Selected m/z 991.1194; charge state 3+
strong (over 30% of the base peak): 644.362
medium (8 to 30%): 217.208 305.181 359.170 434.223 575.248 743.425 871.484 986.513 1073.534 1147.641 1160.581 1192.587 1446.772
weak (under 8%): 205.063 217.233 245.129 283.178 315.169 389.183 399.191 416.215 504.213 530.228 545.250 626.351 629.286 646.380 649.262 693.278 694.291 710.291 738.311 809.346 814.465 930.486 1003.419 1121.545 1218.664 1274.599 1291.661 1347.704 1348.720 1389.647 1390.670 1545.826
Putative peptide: VGM(ox)EAAYAPFNWTQDNSSN(deam)GAVPIEGTK
How sure: almost certain
Share of listed intensity explained: 64% | Backbone bonds with an ion: 14 of 27 | Protein: ABC transporter substrate-binding protein/permease (IGS65_006610, A0AAX1K1S9) | Protein's organism: Streptococcus mutans | Precursor neutral mass: 2970.336 Da | Residues whose order the peaks leave open: V1-A5, P9-Q14, D15-N16, P23-I24, G26-K28
Peak labels: 644.362 y6 | 871.484 y9 | 305.181 y3 | 1073.534 y11 | 986.513 y10 | 434.223 y4 | 359.170 PFN internal | 575.248 b6 | 743.425 y7 | 1160.581 y12 | 809.346 b8 | 1389.647 y14 | 626.351 y6-H2O | 738.311 b7 | 416.215 y4-H2O | 205.063 GM(ox) internal | 814.465 y8 | 245.129 PF internal | 545.250 PFNW internal | 504.213 b5

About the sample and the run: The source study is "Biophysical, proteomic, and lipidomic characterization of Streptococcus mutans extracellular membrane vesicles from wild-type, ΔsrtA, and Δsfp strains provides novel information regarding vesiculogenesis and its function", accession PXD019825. Species sampled: Streptococcus mutans serotype C. Proteolysis: trypsin. The instrument in this experiment was Q Exactive HF.